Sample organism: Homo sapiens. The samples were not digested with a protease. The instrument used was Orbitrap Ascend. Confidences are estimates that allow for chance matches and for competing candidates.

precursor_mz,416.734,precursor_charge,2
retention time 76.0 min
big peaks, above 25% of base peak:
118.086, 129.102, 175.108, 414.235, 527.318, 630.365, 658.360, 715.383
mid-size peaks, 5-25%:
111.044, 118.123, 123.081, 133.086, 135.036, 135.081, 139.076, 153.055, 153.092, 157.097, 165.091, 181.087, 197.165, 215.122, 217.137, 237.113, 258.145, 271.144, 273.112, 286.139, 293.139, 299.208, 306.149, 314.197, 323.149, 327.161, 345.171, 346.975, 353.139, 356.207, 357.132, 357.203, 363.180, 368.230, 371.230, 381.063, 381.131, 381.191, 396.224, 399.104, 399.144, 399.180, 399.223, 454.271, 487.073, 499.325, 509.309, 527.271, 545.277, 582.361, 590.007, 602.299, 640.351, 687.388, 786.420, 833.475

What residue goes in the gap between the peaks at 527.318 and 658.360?
They sit 131.042 apart, and that matches methionine (M) (residue mass 131.040).

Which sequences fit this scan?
{"KLGDIMGV": "very high, 99%"}

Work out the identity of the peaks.
118.086 = y1; 157.097 = y2-H2O; 175.108 = y2; 286.139 = int LGD; 299.208 = b3; 306.149 = y3; 396.224 = b4-H2O; 399.223 = int LGDI; 414.235 = b4; 499.325 = a5; 509.309 = b5-H2O; 527.318 = b5; 630.365 = a6; 640.351 = b6-H2O; 658.360 = b6; 687.388 = a7; 715.383 = b7